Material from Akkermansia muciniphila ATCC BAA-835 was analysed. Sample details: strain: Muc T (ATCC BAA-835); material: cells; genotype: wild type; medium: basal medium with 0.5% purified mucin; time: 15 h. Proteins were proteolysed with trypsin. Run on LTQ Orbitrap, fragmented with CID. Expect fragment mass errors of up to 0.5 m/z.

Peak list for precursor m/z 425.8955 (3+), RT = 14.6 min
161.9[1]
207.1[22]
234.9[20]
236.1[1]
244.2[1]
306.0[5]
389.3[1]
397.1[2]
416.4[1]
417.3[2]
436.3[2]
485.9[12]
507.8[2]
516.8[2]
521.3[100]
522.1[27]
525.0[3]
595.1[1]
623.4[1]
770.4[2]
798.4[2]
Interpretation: SFAVRPSGTEPK
How sure: 90%
Mods: none; Chemical formula: C56H90N16O18; Calculated mass: 1274.6619 Da; Intensity explained: 77%; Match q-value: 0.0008; Taxon: Akkermansia muciniphila; Observed mass: 1274.665 Da; Order not fixed by the main ion series: S1-F2, R5-K12
Explained peaks:
  207.1 a2
  234.9 b2
  306.0 b3
  436.3 y8(2+)
  485.9 y9(2+)
  521.3 y10(2+)